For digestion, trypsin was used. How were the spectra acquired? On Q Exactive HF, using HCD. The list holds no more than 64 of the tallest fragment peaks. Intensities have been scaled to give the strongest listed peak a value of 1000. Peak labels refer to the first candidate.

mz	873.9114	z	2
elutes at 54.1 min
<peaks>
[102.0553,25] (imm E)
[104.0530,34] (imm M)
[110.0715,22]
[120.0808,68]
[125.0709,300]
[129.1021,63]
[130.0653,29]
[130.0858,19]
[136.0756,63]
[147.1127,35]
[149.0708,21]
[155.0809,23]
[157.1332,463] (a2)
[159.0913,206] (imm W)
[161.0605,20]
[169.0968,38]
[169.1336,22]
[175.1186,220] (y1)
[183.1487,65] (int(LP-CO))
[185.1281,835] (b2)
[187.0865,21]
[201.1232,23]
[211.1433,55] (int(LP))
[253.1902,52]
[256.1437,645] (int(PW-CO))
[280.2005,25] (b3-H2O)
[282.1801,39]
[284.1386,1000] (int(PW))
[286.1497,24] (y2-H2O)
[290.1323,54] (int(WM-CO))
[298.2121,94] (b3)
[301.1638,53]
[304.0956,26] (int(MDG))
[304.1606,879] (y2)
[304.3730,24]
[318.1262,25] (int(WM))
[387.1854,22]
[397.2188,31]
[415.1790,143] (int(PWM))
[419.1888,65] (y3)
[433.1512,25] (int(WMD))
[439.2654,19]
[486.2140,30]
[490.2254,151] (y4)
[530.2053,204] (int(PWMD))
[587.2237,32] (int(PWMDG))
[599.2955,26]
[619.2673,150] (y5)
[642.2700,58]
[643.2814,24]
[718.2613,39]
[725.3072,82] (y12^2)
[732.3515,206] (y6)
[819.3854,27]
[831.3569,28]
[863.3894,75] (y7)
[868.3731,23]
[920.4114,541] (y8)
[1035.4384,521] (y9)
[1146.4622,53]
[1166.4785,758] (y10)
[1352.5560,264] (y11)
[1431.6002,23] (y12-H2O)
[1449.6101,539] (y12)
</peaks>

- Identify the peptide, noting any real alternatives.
  ALLPWMDGMLEADER, very high